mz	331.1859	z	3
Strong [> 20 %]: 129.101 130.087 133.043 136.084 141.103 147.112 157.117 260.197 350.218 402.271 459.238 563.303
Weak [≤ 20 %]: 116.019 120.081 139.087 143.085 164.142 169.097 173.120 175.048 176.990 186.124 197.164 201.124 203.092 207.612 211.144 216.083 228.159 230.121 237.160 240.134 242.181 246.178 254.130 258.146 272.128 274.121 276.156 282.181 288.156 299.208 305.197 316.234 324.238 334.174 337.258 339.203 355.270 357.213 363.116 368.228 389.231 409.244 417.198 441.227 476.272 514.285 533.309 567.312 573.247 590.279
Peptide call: [Carbamidomethyl]-KLC[Carbamidomethyl]MAALK
Match confidence: 70%
Alternative assignments: K[Carbamidomethyl]LC[Carbamidomethyl]MAALK [20%]
Positional isomers that this scan does not fully resolve.
Measured neutral mass: 990.536 Da
Labelled peaks, taking the likeliest candidate: 129.101 is y1-H2O | 130.087 is y1-NH3 | 133.043 is imm. C(cam) | 141.103 is b2-H2O++ | 147.112 is y1 | 186.124 is b1 | 230.121 is b3++ | 260.197 is y2 | 274.121 is int LC[Carbamidomethyl] | 282.181 is b2-NH3 | 299.208 is b2 | 363.116 is int C[Carbamidomethyl]MA | 402.271 is y4 | 441.227 is b3-H2O | 459.238 is b3 | 533.309 is y5 | 573.247 is b4-NH3 | 590.279 is b4

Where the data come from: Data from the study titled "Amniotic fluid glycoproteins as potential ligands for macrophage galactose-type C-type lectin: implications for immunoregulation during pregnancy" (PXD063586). Sample source (organism): Homo sapiens. Cleaved with trypsin. Instrument: Orbitrap Exploris 480.